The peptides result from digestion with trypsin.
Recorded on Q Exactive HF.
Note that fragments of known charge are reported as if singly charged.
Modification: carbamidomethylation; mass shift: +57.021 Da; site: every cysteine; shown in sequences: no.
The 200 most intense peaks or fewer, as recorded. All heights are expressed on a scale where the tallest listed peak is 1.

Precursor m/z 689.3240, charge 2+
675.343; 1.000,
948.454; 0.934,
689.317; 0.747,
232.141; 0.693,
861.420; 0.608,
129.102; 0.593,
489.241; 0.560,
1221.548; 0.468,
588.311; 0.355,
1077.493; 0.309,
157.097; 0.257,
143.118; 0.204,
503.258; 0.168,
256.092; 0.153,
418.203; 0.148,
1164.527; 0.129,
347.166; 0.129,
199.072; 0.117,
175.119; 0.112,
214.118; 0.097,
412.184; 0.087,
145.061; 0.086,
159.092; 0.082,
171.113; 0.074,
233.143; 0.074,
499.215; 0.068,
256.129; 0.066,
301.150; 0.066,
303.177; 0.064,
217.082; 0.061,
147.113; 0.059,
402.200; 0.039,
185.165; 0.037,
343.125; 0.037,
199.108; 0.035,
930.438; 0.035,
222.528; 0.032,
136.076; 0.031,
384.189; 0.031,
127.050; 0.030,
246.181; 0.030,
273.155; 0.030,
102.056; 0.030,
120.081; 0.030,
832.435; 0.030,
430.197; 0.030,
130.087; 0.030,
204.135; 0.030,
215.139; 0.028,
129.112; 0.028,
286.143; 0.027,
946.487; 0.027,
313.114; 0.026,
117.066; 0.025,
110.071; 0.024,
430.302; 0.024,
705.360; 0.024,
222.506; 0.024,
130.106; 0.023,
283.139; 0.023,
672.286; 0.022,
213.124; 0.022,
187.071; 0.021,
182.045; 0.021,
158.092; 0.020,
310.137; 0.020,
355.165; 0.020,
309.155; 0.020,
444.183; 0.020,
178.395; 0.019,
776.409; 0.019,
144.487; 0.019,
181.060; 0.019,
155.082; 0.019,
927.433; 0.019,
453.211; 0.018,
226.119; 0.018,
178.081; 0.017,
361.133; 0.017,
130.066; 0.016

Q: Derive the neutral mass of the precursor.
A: By the relation M = (m/z − 1.00728) × 2, M is 1376.633 Da.

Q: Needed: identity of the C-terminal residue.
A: R (arginine).

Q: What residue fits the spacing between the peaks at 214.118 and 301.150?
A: The spacing of 87.032 matches serine (S), whose residue mass is 87.032.

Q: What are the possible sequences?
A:
#1 GVGSESWSVAADGR - 0.99

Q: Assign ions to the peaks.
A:
175.12  y1
232.14  y2
347.17  y3
418.20  y4
489.24  y5
588.31  y6
675.34  y7
861.42  y8
948.45  y9
1077.49  y10
1164.53  y11
1221.55  y12
157.10  b2
214.12  b3
301.15  b4
430.20  b5
158.09  y1-NH3
930.44  y9-H2O
283.14  b4-H2O
412.18  b5-H2O
499.22  b6-H2O
129.10  a2
273.16  a4
402.20  a5
117.07  internal-GS-CO
127.05  internal-GS-H2O
143.12  internal-VA-CO
145.06  internal-GS
171.11  internal-VA
187.07  internal-AD
199.07  internal-SE-H2O
217.08  internal-SE
361.13  internal-GSES
102.06  immonium E
129.11  immonium R
159.09  immonium W
233.14  y2 13C